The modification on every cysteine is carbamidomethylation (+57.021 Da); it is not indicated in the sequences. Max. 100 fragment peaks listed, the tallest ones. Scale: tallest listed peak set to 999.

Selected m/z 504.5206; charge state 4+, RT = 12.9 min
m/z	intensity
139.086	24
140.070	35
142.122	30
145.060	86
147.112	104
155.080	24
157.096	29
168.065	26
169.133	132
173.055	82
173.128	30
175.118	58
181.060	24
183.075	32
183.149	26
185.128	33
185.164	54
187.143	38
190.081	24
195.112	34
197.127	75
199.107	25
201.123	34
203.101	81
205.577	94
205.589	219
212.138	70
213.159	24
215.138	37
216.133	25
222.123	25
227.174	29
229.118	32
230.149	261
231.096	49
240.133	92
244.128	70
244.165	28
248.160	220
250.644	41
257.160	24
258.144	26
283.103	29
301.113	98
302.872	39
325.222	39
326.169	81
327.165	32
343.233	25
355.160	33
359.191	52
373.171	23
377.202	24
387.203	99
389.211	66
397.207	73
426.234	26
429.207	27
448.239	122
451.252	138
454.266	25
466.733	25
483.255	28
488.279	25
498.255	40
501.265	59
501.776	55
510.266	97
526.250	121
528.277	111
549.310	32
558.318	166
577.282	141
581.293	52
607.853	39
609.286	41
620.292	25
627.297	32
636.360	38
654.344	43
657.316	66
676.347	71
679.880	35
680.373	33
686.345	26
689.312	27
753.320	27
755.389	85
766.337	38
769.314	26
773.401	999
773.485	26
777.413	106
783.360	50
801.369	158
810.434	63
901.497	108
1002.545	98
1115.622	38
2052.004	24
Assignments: y7 = 773.401; y2-H2O = 230.149; y2 = 248.160; y10^2 = 558.318; b8 = 801.369; y5 = 577.282; y8^2 = 451.252; internal PV-CO = 169.133; y4 = 448.239; internal PVEAE = 526.250; b5 = 528.277; y8 = 901.497; y1 = 147.112; y7^2 = 387.203; y9 = 1002.545; b3 = 301.113; b5-H2O = 510.266; a2 = 145.060; y7-H2O = 755.389; b2 = 173.055; internal ET-CO = 203.101; internal PVE = 326.169; internal PV = 197.127; internal PVEA = 397.207; y6 = 676.347; internal SGV = 244.128; b6 = 657.316; y9^2 = 501.776; internal VL-CO = 185.164; y3-H2O = 359.191; b8-H2O = 783.360; internal ET = 231.096; b10-H2O^2 = 498.255; y11^2 = 607.853; internal KPV = 325.222; y10 = 1115.622; y12^2 = 636.360; internal LT-CO = 187.143; internal LT = 215.138; y13^2 = 679.880; internal VE-CO = 201.123; y10-H2O^2 = 549.310; internal VE = 229.118; internal PVEAET = 627.297; b3-H2O = 283.103; internal GV = 157.096; b4 = 429.207; internal LTK = 343.233; internal KPVE = 454.266; internal QK = 257.160; internal VL = 213.159; y3 = 377.202; internal VESG = 373.171
What it could be:
* DGQKVESGVLTKPVEAETK 0.99
Modified residues: none; Molecular formula: C86H147N23O32; Theoretical neutral mass: 2014.0582 Da; Bond coverage: 17 of 18; Precursor neutral mass: 2014.053 Da; Residues whose order the peaks leave open: D1-G2

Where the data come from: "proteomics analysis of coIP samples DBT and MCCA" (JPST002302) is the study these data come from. Taxonomy: Mus musculus. Experimental condition: genotype: wild type; treatment: anti-DBT antibody pull-down. The peptides result from digestion with trypsin. MS instrument: Q Exactive | fragmentation: HCD.